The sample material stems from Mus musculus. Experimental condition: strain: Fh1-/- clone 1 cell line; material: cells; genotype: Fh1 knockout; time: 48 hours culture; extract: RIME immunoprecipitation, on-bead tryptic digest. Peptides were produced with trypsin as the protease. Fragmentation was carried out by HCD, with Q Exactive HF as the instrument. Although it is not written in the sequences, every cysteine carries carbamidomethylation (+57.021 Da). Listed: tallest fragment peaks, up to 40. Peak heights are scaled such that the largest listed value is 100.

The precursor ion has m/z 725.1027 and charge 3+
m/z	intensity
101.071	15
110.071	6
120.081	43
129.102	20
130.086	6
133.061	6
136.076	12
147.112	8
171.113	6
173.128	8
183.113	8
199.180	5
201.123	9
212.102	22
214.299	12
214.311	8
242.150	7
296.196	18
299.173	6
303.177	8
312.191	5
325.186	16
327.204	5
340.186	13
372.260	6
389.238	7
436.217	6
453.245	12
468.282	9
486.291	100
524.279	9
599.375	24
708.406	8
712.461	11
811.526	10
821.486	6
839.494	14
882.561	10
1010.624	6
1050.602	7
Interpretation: VTIAQGGVLPNIQAVLLPK[Glutaryl]K
ID confidence: 90%
PTMs: glutarylation on K19
Chemical formula: C100H173N25O28
Error: -0.9 ppm
Bond coverage: 11 of 19
Fragment annotation:
101.071	15	Imm-Q
110.071	6	none
120.081	43	none
129.102	20	y1-H2O
130.086	6	y1-NH3
133.061	6	none
136.076	12	none
147.112	8	y1
171.113	6	int. AV
173.128	8	a2
183.113	8	b2-H2O
199.180	5	none
201.123	9	b2
212.102	22	int. PN
214.299	12	none
214.311	8	none
242.150	7	int. IQ
296.196	18	b3-H2O
299.173	6	int. QAV
303.177	8	none
312.191	5	int. PK[Glutaryl]-CO
325.186	16	int. LPN
327.204	5	int. GGVL
340.186	13	int. PK[Glutaryl]
372.260	6	none
389.238	7	y2
436.217	6	none
453.245	12	int. PNIQ
468.282	9	y3-H2O
486.291	100	y3
524.279	9	int. PNIQA
599.375	24	y4
708.406	8	b8-H2O
712.461	11	y5
811.526	10	y6
821.486	6	b9-H2O
839.494	14	b9
882.561	10	y7
1010.624	6	y8
1050.602	7	b11